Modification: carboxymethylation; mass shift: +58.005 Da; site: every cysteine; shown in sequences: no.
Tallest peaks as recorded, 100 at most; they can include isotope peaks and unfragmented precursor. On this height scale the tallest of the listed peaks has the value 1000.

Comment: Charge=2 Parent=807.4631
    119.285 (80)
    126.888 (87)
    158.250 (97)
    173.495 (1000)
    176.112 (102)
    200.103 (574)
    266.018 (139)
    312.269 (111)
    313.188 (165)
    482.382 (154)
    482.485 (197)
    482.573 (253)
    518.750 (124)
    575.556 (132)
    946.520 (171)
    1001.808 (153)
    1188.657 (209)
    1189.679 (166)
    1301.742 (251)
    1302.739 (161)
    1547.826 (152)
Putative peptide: AQIIELLCIVEALK, probability 90%
Elemental formula: C73H128N16O22S | Precursor mass error: +0.4 ppm | Intensity explained: 30% | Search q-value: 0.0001 | Protein's organism: Homo sapiens | Measured neutral mass: 1612.912 Da | Order not fixed by the main ion series: A1-Q2, E5-K14
Peak identities: 200.103 b2, 313.188 b3, 1188.657 y10, 1301.742 y11, 1302.739 y11 iso1

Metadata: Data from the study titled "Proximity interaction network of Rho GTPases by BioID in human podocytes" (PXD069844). The sample material stems from Homo sapiens. Conditions of this sample: material: immortalized podocytes, streptavidin pulldown; treatment: BioID bait Cdc42; genotype: wild type. Protein digestion was performed with trypsin. Measured on Orbitrap Fusion.